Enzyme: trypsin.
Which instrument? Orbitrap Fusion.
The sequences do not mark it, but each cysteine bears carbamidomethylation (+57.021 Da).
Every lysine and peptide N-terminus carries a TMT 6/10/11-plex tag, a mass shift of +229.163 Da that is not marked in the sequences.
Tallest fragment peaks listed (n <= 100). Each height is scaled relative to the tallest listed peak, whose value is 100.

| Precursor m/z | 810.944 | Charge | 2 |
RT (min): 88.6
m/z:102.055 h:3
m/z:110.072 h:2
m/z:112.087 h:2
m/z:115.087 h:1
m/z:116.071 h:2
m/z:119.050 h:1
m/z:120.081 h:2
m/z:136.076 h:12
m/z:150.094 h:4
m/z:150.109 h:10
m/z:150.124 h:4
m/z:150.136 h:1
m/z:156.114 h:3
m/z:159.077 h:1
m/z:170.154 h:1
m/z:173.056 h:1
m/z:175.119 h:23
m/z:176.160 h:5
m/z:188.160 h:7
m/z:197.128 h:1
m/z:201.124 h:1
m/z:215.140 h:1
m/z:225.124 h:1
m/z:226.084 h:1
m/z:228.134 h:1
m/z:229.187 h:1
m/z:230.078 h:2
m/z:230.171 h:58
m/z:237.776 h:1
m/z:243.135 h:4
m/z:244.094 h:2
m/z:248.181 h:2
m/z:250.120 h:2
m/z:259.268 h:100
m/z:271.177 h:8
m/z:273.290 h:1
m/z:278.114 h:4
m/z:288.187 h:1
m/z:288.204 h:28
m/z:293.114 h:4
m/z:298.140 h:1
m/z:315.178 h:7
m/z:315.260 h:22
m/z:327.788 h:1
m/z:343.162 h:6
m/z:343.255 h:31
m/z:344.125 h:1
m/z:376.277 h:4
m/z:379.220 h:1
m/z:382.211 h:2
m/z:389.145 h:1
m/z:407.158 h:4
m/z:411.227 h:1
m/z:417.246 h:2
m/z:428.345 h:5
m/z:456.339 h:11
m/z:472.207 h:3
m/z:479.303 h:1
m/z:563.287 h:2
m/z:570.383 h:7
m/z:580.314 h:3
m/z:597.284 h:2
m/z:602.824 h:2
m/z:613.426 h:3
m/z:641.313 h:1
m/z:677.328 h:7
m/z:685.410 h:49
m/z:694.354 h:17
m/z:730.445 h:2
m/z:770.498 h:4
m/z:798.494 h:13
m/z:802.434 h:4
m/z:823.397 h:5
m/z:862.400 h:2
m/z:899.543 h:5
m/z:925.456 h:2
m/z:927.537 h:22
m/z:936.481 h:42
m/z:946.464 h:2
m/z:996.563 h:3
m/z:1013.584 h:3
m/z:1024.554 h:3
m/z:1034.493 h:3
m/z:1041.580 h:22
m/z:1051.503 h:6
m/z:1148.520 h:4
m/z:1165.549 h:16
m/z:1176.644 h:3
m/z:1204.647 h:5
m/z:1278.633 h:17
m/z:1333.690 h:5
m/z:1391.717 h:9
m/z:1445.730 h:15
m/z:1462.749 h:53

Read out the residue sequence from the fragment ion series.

The precursor's neutral mass is 1619.873 Da, given m/z 810.944 and charge 2+.

y series, reading in from the C-terminus, initial value water plus a proton (19.018):
y1 175.119: +156.101 = R
y2 288.204: +113.085 = L/I
y3 417.246: +129.042 = E
y4 580.314: +163.068 = Y
y5 694.354: +114.040 = N
y6 823.397: +129.043 = E
y7 936.481: +113.084 = L/I
y8 1051.503: +115.022 = D
y9 1165.549: +114.046 = N
y10 1278.633: +113.084 = L/I
What remains between the final y ion and the whole peptide (MH+)? 342.25 = L/I with the terminal +229.16

b series, reading in from the N-terminus, initial value a proton (1.007):
b1 343.255: +342.248 = L/I with the terminal +229.16
b2 456.339: +113.084 = L/I
b3 570.383: +114.044 = N
b4 685.410: +115.027 = D
b5 798.494: +113.084 = L/I
b6 927.537: +129.043 = E
b7 1041.580: +114.043 = N
b8 1204.647: +163.067 = Y
b9 1333.690: +129.043 = E
Delta mass, final b ion to full peptide (MH+ minus water): 269.18 = a mass that would fit L/I + R

Result: LINDLENYELR, 1619.872 Da (calculated). Note that the steps do not separate L from I.

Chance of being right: 0.99
Annotated peaks:
imm(E)	102.055
imm(R-NH3)	112.087
imm(Y)	136.076
y1	175.119
int LE-CO	215.140
int LE-H2O	225.124
int EN-H2O	226.084
int IN	228.134
int ND	230.078
intact tag	230.171
int LE	243.135
int EN	244.094
int NY-CO	250.120
y2-NH3	271.177
int NY	278.114
y2	288.204
int YE	293.114
a1	315.260
int IND	343.162
b1	343.255
int ENY-H2O	389.145
int ENY	407.158
y3	417.246
a2	428.345
b2	456.339
int NDLE	472.207
y4-NH3	563.287
b3	570.383
y4	580.314
y5-NH3	677.328
b4	685.410
y5	694.354
a5	770.498
b5	798.494
p-NH3^2+	802.434
y6	823.397
a6	899.543
b6	927.537
y7	936.481
a7	1013.584
b7-NH3	1024.554
b7	1041.580
y8	1051.503
y9-NH3	1148.520
y9	1165.549
a8	1176.644
b8	1204.647
y10	1278.633
b9	1333.690